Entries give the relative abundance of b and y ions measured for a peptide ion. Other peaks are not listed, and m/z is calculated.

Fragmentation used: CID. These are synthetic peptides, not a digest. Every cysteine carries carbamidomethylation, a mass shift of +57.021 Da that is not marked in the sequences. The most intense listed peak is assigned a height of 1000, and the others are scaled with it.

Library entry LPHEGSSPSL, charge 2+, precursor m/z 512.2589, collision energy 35
211.144 | 22 "b_2" / 219.134 | 99 "y_2" / 311.153 | 6 "b_6²⁺" / 316.187 | 873 "y_3" / 348.203 | 80 "b_3" / 354.669 | 3 "b_7²⁺" /
403.196 | 410 "b_8²⁺" / 403.219 | 410 "y_4" / 407.190 | 16 "y_8²⁺" / 446.712 | 1000 "b_9²⁺" / 455.717 | 241 "y_9²⁺" / 477.246 | 75 "b_4" /
490.251 | 62 "y_5" / 534.267 | 41 "b_5" / 547.272 | 35 "y_6" / 621.299 | 217 "b_6" / 676.315 | 67 "y_7" / 708.331 | 935 "b_7" /
805.384 | 50 "b_8" / 813.374 | 35 "y_8" / 892.416 | 356 "b_9" / 910.427 | 71 "y_9"

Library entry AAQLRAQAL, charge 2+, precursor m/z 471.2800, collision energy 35
132.102 | 1 "y_1" / 143.081 | 12 "b_2" / 203.139 | 177 "y_2" / 271.140 | 105 "b_3" / 331.198 | 84 "y_3" / 370.214 | 83 "b_7²⁺" /
384.224 | 111 "b_4" / 400.243 | 359 "y_7²⁺" / 402.235 | 95 "y_4" / 405.733 | 1000 "b_8²⁺" / 435.761 | 90 "y_8²⁺" / 540.325 | 129 "b_5" /
558.336 | 140 "y_5" / 611.362 | 73 "b_6" / 671.420 | 174 "y_6" / 739.421 | 392 "b_7" / 799.478 | 48 "y_7" / 810.458 | 177 "b_8" /
870.516 | 3 "y_8"

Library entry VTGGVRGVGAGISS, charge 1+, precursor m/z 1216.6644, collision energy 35
414.235 | 42 "b_5" / 434.225 | 7 "y_5" / 491.246 | 33 "y_6" / 570.336 | 537 "b_6" / 590.314 | 27 "y_7" / 627.357 | 88 "b_7" /
647.336 | 68 "y_8" / 726.426 | 125 "b_8" / 783.447 | 129 "b_9" / 803.437 | 126 "y_9" / 854.484 | 140 "b_10" / 902.505 | 102 "y_10" /
911.506 | 169 "b_11" / 959.527 | 188 "y_11" / 1016.548 | 368 "y_12" / 1024.590 | 174 "b_12" / 1111.622 | 1000 "b_13" / 1117.596 | 83 "y_13"

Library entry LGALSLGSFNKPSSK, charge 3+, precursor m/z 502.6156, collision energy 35
147.113 | 1 "y_1" / 171.113 | 171 "b_2" / 209.618 | 3 "y_4²⁺" / 234.145 | 2 "y_2" / 242.150 | 237 "b_3" / 273.666 | 2 "y_5²⁺" /
321.177 | 5 "y_3" / 355.234 | 109 "b_4" / 404.222 | 22 "y_7²⁺" / 418.230 | 58 "y_4" / 442.266 | 94 "b_5" / 447.738 | 53 "y_8²⁺" /
532.790 | 13 "y_10²⁺" / 544.809 | 6 "b_11²⁺" / 546.325 | 15 "y_5" / 555.350 | 48 "b_6" / 593.335 | 9 "b_12²⁺" / 612.372 | 8 "b_7" /
632.848 | 1000 "y_12²⁺" / 636.851 | 11 "b_13²⁺" / 660.367 | 70 "y_6" / 680.367 | 6 "b_14²⁺" / 699.404 | 19 "b_8" / 807.436 | 10 "y_7" /
846.472 | 3 "b_9" / 894.468 | 6 "y_8" / 951.489 | 24 "y_9" / 960.515 | 3 "b_10" / 1064.573 | 3 "y_10" / 1088.610 | 1 "b_11" /
1151.605 | 1 "y_11" / 1264.690 | 1 "y_12"

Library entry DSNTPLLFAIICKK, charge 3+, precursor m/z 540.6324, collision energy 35
203.066 | 123 "b_2" / 218.123 | 1 "y_3²⁺" / 275.208 | 3 "y_2" / 317.109 | 13 "b_3" / 331.207 | 4 "y_5²⁺" / 366.725 | 4 "y_6²⁺" /
418.157 | 76 "b_4" / 435.238 | 13 "y_3" / 440.260 | 8 "y_7²⁺" / 496.802 | 150 "y_8²⁺" / 515.210 | 9 "b_5" / 548.323 | 8 "y_4" /
553.344 | 7 "y_9²⁺" / 601.870 | 597 "y_10²⁺" / 628.294 | 1 "b_6" / 652.394 | 233 "y_11²⁺" / 661.407 | 6 "y_5" / 709.415 | 1000 "y_12²⁺" /
732.444 | 5 "y_6" / 737.392 | 5 "b_13²⁺" / 752.931 | 22 "y_13²⁺" / 879.512 | 2 "y_7" / 888.446 | 1 "b_8" / 959.483 | 1 "b_9" /
992.596 | 1 "y_8" / 1072.567 | 1 "b_10" / 1202.733 | 1 "y_10"

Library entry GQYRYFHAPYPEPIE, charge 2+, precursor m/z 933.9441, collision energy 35
261.145 | 4 "y_2" / 349.151 | 1 "b_3" / 358.197 | 219 "y_3" / 476.725 | 14 "b_7²⁺" / 487.240 | 75 "y_4" / 505.252 | 40 "b_4" /
512.243 | 29 "b_8²⁺" / 560.770 | 17 "b_9²⁺" / 584.293 | 362 "y_5" / 600.290 | 7 "y_10²⁺" / 642.301 | 55 "b_10²⁺" / 668.315 | 35 "b_5" /
681.822 | 4 "y_11²⁺" / 690.828 | 29 "b_11²⁺" / 747.356 | 67 "y_6" / 755.349 | 380 "b_12²⁺" / 759.872 | 13 "y_12²⁺" / 803.875 | 88 "b_13²⁺" /
815.383 | 143 "b_6" / 841.404 | 30 "y_13²⁺" / 844.409 | 493 "y_7" / 860.418 | 520 "b_14²⁺" / 905.433 | 14 "y_14²⁺" / 915.446 | 254 "y_8" /
952.442 | 475 "b_7" / 1023.480 | 1000 "b_8" / 1052.505 | 119 "y_9" / 1120.532 | 42 "b_9" / 1199.573 | 32 "y_10" / 1283.596 | 711 "b_10" /
1362.636 | 31 "y_11" / 1380.648 | 14 "b_11" / 1509.691 | 250 "b_12" / 1518.738 | 6 "y_12" / 1681.801 | 6 "y_13" / 1719.828 | 1 "b_14"

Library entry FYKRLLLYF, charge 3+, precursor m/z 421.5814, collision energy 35
166.086 | 103 "y_1" / 220.121 | 1 "b_3²⁺" / 298.171 | 1 "b_4²⁺" / 311.139 | 6 "b_2" / 329.150 | 19 "y_2" / 354.713 | 1 "b_5²⁺" /
411.255 | 7 "b_6²⁺" / 412.755 | 8 "y_6²⁺" / 439.234 | 1 "b_3" / 442.234 | 2 "y_3" / 467.797 | 46 "b_7²⁺" / 476.803 | 2 "y_7²⁺" /
549.329 | 1000 "b_8²⁺" / 555.318 | 1 "y_4" / 558.334 | 2 "y_8²⁺" / 595.335 | 1 "b_4" / 668.402 | 1 "y_5" / 708.419 | 1 "b_5" /
821.503 | 1 "b_6" / 934.587 | 1 "b_7" / 952.598 | 1 "y_7"

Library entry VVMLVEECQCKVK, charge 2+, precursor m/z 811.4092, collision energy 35
246.181 | 31 "y_2" / 330.185 | 168 "b_3" / 374.276 | 34 "y_3" / 443.269 | 237 "b_4" / 476.223 | 11 "y_7²⁺" / 534.307 | 141 "y_4" /
540.744 | 45 "y_8²⁺" / 542.337 | 115 "b_5" / 590.278 | 151 "y_9²⁺" / 646.820 | 248 "y_10²⁺" / 662.365 | 94 "y_5" / 671.380 | 81 "b_6" /
712.341 | 891 "y_11²⁺" / 738.356 | 14 "b_12²⁺" / 761.875 | 157 "y_12²⁺" / 800.422 | 62 "b_7" / 822.396 | 209 "y_6" / 951.439 | 489 "y_7" /
960.453 | 33 "b_8" / 1080.481 | 1000 "y_8" / 1088.511 | 52 "b_9" / 1179.550 | 591 "y_9" / 1248.542 | 68 "b_10" / 1292.634 | 154 "y_10" /
1376.637 | 59 "b_11" / 1423.674 | 106 "y_11" / 1475.705 | 203 "b_12" / 1522.743 | 2 "y_12"

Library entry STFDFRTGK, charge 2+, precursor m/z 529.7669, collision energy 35
189.087 | 100 "b_2" / 204.134 | 19 "y_2" / 304.679 | 170 "y_5²⁺" / 305.182 | 170 "y_3" / 336.155 | 10 "b_3" / 362.193 | 28 "y_6²⁺" /
435.727 | 1000 "y_7²⁺" / 451.182 | 139 "b_4" / 456.714 | 88 "b_8²⁺" / 461.283 | 96 "y_4" / 486.251 | 248 "y_8²⁺" / 598.251 | 7 "b_5" /
608.352 | 532 "y_5" / 723.378 | 406 "y_6" / 754.352 | 77 "b_6" / 855.400 | 24 "b_7" / 870.447 | 363 "y_7" / 912.421 | 64 "b_8" /
971.495 | 3 "y_8"

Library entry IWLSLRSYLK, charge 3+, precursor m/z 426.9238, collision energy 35
147.113 | 7 "y_1" / 212.134 | 1 "y_3²⁺" / 260.197 | 2 "y_2" / 300.171 | 200 "b_2" / 333.700 | 1 "y_5²⁺" / 385.240 | 3 "b_6²⁺" /
390.242 | 9 "y_6²⁺" / 413.255 | 11 "b_3" / 433.758 | 35 "y_7²⁺" / 490.300 | 1000 "y_8²⁺" / 500.287 | 1 "b_4" / 510.287 | 8 "b_8²⁺" /
510.292 | 8 "y_4" / 566.829 | 8 "b_9²⁺" / 583.340 | 826 "y_9²⁺" / 613.371 | 1 "b_5" / 666.393 | 1 "y_5" / 769.472 | 1 "b_6" /
779.477 | 1 "y_6" / 856.504 | 1 "b_7" / 866.509 | 2 "y_7" / 979.594 | 1 "y_8" / 1019.567 | 6 "b_8"

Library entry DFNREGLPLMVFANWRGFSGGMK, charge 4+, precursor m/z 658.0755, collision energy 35
240.118 | 1 "y_5²⁺" / 263.103 | 8 "b_2" / 267.127 | 1 "b_4²⁺" / 278.153 | 1 "y_2" / 280.478 | 1 "y_8³⁺" / 313.652 | 2 "y_6²⁺" /
335.175 | 1 "y_3" / 342.163 | 16 "y_7²⁺" / 342.504 | 16 "y_9³⁺" / 360.159 | 8 "b_6²⁺" / 377.146 | 3 "b_3" / 380.519 | 8 "y_10³⁺" /
392.196 | 4 "y_4" / 420.213 | 11 "y_8²⁺" / 453.221 | 11 "y_12³⁺" / 479.228 | 7 "y_5" / 486.243 | 50 "y_13³⁺" / 513.253 | 88 "y_9²⁺" /
529.923 | 73 "y_14³⁺" / 533.247 | 28 "b_4" / 567.618 | 6 "y_15³⁺" / 570.274 | 128 "y_10²⁺" / 587.290 | 258 "b_10²⁺" / 605.793 | 170 "y_11²⁺" /
626.297 | 15 "y_6" / 636.824 | 323 "b_11²⁺" / 649.661 | 2 "b_16³⁺" / 656.671 | 1 "y_18³⁺" / 662.289 | 10 "b_5" / 668.668 | 9 "b_17³⁺" /
679.327 | 894 "y_12²⁺" / 683.318 | 53 "y_7" / 699.685 | 9 "y_19³⁺" / 710.358 | 55 "b_12²⁺" / 717.691 | 22 "b_18³⁺" / 719.311 | 57 "b_6" /
728.861 | 958 "y_13²⁺" / 745.877 | 43 "b_13²⁺" / 746.702 | 51 "b_19³⁺" / 751.719 | 17 "y_20³⁺" / 784.716 | 13 "b_21³⁺" / 789.733 | 56 "y_21³⁺" /
794.382 | 952 "y_14²⁺" / 802.898 | 31 "b_14²⁺" / 828.396 | 13 "b_22³⁺" / 832.395 | 1000 "b_7" / 839.419 | 7 "y_8" / 850.924 | 219 "y_15²⁺" /
895.938 | 11 "b_15²⁺" / 899.450 | 904 "y_16²⁺" / 929.448 | 6 "b_8" / 984.503 | 6 "y_18²⁺" / 1002.499 | 1 "b_17²⁺" / 1025.499 | 3 "y_9" /
1042.532 | 81 "b_9" / 1049.024 | 2 "y_19²⁺" / 1076.033 | 1 "b_18²⁺" / 1119.549 | 1 "b_19²⁺" / 1139.542 | 1 "y_10" / 1148.060 | 1 "b_20²⁺" /
1173.572 | 26 "b_10" / 1176.571 | 2 "b_21²⁺" / 1210.579 | 1 "y_11" / 1257.630 | 1 "y_22²⁺" / 1272.641 | 5 "b_11" / 1357.647 | 1 "y_12"

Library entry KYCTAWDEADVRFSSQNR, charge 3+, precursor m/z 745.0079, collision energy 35
277.126 | 2 "b_4²⁺" / 289.162 | 6 "y_2" / 292.166 | 18 "b_2" / 296.146 | 1 "y_5²⁺" / 417.220 | 5 "y_3" / 447.731 | 15 "y_7²⁺" /
452.196 | 18 "b_3" / 463.197 | 1 "b_7²⁺" / 497.265 | 1000 "y_8²⁺" / 504.252 | 14 "y_4" / 553.244 | 16 "b_4" / 554.778 | 15 "y_9²⁺" /
563.237 | 8 "b_9²⁺" / 590.297 | 82 "y_10²⁺" / 591.284 | 43 "y_5" / 620.751 | 5 "b_10²⁺" / 624.281 | 30 "b_5" / 654.818 | 313 "y_11²⁺" /
670.285 | 15 "b_11²⁺" / 712.332 | 140 "y_12²⁺" / 738.353 | 58 "y_6" / 748.335 | 2 "b_12²⁺" / 805.371 | 223 "y_13²⁺" / 810.360 | 20 "b_6" /
821.870 | 10 "b_13²⁺" / 840.890 | 175 "y_14²⁺" / 865.386 | 16 "b_14²⁺" / 891.414 | 282 "y_15²⁺" / 894.454 | 9 "y_7" / 925.387 | 96 "b_7" /
971.429 | 597 "y_16²⁺" / 993.522 | 59 "y_8" / 1029.952 | 13 "b_17²⁺" / 1052.961 | 815 "y_17²⁺" / 1054.430 | 188 "b_8" / 1108.549 | 3 "y_9" /
1125.467 | 10 "b_9" / 1179.587 | 3 "y_10" / 1240.494 | 271 "b_10" / 1308.629 | 4 "y_11" / 1339.562 | 2 "b_11" / 1423.656 | 1 "y_12" /
1816.796 | 1 "b_15"